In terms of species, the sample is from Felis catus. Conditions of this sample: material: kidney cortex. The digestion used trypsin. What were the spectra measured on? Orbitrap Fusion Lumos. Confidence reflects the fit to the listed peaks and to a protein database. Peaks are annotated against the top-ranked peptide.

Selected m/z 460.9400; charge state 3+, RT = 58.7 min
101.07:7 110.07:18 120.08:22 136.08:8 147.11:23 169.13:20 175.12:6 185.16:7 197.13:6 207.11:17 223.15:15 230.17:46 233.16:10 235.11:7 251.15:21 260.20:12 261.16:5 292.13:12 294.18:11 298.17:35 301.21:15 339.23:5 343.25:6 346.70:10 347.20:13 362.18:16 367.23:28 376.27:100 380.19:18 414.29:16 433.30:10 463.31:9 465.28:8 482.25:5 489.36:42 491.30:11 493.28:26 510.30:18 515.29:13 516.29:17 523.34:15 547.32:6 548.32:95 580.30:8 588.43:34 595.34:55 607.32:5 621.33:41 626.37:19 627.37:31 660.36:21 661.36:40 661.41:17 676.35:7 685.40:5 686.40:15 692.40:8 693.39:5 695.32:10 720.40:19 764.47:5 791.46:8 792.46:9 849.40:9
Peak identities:
ion	m/z
Q immonium	101.07
H immonium	110.07
a(2)	223.15
whole tag	230.17
b(2)	251.15
b(3)-H2O	362.18
y(1)	376.27
b(3)	380.19
a(4)	465.28
y(2)	491.30
b(4)	493.28
y(3)	548.32
b(5)	621.33
y(4)	661.41
b(6)	720.40
Proposed peptide: HIEIQVLGDK(tmt) 99%
Theoretical neutral mass: 1379.7976 Da
Error: +0.4 ppm
Intensity explained: 39%
Bonds covered: 8 of 9